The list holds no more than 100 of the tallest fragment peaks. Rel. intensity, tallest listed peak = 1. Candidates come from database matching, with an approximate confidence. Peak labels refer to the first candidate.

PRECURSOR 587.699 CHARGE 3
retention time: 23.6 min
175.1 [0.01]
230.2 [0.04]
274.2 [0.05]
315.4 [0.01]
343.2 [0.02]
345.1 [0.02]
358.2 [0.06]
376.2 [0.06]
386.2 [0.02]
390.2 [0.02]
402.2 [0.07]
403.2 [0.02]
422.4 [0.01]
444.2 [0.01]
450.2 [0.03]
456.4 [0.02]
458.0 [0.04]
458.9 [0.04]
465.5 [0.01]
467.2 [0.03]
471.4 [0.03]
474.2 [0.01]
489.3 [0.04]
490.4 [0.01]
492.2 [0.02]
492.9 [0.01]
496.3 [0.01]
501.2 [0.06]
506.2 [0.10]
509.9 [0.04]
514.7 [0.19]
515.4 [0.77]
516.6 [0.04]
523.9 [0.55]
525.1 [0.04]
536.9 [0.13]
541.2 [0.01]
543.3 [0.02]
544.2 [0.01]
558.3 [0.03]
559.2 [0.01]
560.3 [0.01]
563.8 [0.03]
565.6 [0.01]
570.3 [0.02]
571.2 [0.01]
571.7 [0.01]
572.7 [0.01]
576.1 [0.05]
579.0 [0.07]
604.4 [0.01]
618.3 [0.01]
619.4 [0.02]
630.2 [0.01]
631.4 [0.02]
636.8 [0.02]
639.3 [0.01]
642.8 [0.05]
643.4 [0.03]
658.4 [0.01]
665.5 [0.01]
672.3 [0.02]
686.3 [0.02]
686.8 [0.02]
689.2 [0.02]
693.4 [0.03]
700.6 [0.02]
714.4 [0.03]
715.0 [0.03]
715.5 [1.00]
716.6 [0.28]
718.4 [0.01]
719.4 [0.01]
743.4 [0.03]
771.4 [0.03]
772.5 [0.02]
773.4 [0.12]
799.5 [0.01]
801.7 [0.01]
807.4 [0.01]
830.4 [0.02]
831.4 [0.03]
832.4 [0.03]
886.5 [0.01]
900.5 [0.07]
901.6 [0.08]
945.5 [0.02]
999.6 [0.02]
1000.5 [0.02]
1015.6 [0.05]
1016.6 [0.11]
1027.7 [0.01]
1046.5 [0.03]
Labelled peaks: y1 = 376.2, y2 = 489.3, y4 = 715.5, y5++ = 536.9, y9++ = 743.4, b6 = 576.1, b8 = 1046.5, b8++ = 523.9, b11++ = 693.4, y2-H2O = 471.4, b6-H2O = 558.3, b8-H2O++ = 514.7, y2 isotope = 490.4, b6-H2O isotope = 559.2, y4 isotope = 716.6
Sequences that fit:
- FGANSVLK[TMT6plex]PEIK[TMT6plex], 99%
Calculated monoisotopic mass: 1760.0602 Da
Matched intensity: 46%
Bonds covered: 6 of 11
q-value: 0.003
Neutral mass: 1760.075 Da
Stretches of unproven order: F1-A3, N4-V6, P9-E10

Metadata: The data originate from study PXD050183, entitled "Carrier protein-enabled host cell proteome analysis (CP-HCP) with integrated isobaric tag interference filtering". organism=Escherichia coli. Recorded for this sample: strain: DH5-alpha; material: cell lysate digest; medium: LB broth. The sample was digested using trypsin. Note that the data were acquired on Orbitrap Fusion with CID fragmentation. Low-resolution MS/MS; allow 0.5 m/z on fragment masses.